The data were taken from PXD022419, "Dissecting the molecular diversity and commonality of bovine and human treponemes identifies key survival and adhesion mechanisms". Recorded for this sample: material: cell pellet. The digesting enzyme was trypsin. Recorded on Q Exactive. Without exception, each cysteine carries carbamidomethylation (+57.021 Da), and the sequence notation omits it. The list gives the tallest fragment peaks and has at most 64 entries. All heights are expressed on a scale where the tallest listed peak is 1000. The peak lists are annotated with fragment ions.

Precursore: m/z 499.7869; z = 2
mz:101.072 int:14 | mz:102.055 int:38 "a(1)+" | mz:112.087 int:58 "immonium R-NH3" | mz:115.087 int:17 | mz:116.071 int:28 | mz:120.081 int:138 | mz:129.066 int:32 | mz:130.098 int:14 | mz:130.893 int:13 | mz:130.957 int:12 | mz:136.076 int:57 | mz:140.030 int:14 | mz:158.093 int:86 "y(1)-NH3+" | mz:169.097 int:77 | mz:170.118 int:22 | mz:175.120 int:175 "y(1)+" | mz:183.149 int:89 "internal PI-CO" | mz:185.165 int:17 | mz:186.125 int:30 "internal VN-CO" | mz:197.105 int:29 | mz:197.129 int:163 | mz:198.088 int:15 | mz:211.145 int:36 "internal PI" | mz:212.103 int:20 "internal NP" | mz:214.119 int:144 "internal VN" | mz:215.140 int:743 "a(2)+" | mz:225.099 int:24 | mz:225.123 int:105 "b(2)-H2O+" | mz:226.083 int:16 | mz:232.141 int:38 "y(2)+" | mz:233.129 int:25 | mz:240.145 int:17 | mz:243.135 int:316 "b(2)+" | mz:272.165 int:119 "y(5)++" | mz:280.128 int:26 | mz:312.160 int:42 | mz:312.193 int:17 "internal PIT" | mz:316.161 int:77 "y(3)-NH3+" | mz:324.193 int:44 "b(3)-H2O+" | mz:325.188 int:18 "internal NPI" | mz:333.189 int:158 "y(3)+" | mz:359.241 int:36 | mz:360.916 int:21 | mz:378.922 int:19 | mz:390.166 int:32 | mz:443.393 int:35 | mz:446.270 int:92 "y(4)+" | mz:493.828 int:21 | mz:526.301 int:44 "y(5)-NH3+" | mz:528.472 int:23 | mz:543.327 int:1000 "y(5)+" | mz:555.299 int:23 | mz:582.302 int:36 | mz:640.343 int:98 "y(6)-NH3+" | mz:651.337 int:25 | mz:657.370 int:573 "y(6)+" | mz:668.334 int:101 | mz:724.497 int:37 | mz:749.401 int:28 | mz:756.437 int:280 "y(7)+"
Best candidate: ELVNPITGR (0.99)
Share of listed intensity explained: 78%; Bonds covered: 7 of 8; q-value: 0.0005; Source protein: Uncharacterized protein (HMPREF9195_00012, A0AA87NU35); Protein positions: 12-20; Observed mass: 997.559 Da